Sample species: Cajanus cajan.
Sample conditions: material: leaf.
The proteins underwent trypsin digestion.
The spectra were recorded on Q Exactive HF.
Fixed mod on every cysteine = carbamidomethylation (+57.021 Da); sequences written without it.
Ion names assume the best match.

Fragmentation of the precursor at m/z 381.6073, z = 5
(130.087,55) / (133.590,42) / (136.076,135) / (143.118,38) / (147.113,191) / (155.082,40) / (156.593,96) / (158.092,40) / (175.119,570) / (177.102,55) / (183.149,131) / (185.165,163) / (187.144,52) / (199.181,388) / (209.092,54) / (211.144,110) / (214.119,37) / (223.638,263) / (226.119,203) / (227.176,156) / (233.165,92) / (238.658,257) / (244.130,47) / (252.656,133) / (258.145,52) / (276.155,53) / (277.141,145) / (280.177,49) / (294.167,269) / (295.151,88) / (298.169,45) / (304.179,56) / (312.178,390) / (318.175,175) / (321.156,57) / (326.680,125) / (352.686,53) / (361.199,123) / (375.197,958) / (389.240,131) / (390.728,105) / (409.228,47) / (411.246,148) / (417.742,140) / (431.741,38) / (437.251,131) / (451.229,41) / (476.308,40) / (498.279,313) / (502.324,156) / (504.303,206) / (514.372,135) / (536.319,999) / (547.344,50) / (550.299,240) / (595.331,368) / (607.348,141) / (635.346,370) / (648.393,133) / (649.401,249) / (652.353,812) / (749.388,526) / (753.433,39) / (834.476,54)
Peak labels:
155.082,internal GP
156.593,y2^2+
158.092,y1-NH3
175.119,y1
183.149,internal PL-CO
211.144,internal PL
244.130,internal DK
252.656,b4^2+
276.155,b2-H2O
277.141,b2-NH3
294.167,b2
295.151,y2-NH3
298.169,y5^2+
312.178,y2
318.175,b5^2+
326.680,y6^2+
375.197,b6^2+
390.728,y7^2+
411.246,y3
431.741,b7^2+
476.308,a4
498.279,y4
504.303,b4
595.331,y5
607.348,a5
635.346,b5
652.353,y6
749.388,b6
Peptide call: HRPLMNLFDKGPSVHR [0.99]
Calculated monoisotopic mass: 1902.9999 Da | Error: +0.1 ppm | Intensity explained: 56% | Bonds covered: 12 of 15 | Protein match: Uncharacterized protein DDB-G0288155 (KK1_013104, A0A151TIB2) | Species: Cajanus cajan | Order not shown by the fragments: H1-R2, P3-L4, F8-D9